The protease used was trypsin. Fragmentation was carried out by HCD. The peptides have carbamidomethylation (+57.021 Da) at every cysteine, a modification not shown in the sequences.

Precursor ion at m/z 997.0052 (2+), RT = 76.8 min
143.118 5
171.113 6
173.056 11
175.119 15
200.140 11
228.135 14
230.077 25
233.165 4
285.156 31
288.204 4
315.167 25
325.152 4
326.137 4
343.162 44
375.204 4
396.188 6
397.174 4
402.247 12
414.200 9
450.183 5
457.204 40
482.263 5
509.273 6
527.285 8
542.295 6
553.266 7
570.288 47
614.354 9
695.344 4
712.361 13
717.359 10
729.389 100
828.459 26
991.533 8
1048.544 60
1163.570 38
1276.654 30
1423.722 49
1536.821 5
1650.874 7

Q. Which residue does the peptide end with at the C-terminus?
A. Arginine (R)

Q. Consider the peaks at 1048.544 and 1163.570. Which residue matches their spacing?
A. Here the gap is 115.026, a match for aspartate (D) with its residue mass of 115.027.

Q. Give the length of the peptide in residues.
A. A total of 17 residues.

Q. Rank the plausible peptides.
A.
1. [Carbamyl]-EGINIFLDGYVPTENLR, very high

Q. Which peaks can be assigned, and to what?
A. int GI-CO 143.118; int GI 171.113; b1 173.056; y1 175.119; int IN-CO 200.140; int IN 228.135; b2 230.077; int GIN 285.156; y2 288.204; a3 315.167; b3-H2O 325.152; b3 343.162; int NIF 375.204; y3 402.247; b4 457.204; a5 542.295; b5-NH3 553.266; b5 570.288; y12++ 712.361; b6 717.359; y6 729.389; y7 828.459; y9 1048.544; y10 1163.570; y11 1276.654; y12 1423.722; y13 1536.821

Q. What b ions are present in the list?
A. b1, b2, b3, b4, b5 and b6.